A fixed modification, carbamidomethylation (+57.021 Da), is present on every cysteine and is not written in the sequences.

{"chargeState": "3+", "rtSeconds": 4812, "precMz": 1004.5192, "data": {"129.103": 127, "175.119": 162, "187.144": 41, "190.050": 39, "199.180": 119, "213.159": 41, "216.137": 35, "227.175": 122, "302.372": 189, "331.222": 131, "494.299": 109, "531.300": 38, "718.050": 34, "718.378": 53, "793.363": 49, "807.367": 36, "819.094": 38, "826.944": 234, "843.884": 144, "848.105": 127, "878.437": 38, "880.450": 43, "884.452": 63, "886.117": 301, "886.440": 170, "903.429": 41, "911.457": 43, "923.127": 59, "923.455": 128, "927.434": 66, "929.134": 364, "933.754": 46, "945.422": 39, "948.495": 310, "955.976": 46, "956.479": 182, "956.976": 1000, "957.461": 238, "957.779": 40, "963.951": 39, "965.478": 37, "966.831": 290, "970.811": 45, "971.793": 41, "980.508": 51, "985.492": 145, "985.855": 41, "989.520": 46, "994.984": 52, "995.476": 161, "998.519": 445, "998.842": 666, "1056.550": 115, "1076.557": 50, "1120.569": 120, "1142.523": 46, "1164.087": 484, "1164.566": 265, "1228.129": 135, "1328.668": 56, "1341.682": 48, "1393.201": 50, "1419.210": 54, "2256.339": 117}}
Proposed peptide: ILENSKSQTDKDYYQLQAILEAERR
Estimated confidence: 0.99
PTMs: none; Formula: C130H211N37O45; Precursor error: -0.1 ppm; Explained intensity: 50%; Bonds covered: 13 of 24; Protein's organism: Homo sapiens; Neutral mass: 3010.536 Da; Stretches of unproven order: N4-S5, T9-D10, Y13-E21, A22-E23
Matched peaks: 175.119 (y1 +R), 331.222 (y2 +R), 531.300 (y4 +AE), 826.944 (y13++), 884.452 (y14++ +D), 948.495 (y15++ +K), 1056.550 (y17++ +TD), 1120.569 (y18++ +Q), 1164.087 (y19++ +S), 1228.129 (y20++ +K), 1328.668 (y22++ +NS), 886.117 (y22+++), 1393.201 (y23++ +E), 929.134 (y23+++), 966.831 (y24+++ +L), 227.175 (b2 +IL), 1419.210 (b24++), 1341.682 (b12-H2O), 199.180 (a2), 998.519 (p-H2O+++), 998.842 (p-NH3+++)

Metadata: Sample source (organism): Homo sapiens. The sample: material: cultured breast cancer cells. Cleaved with trypsin. The fragmentation method was HCD.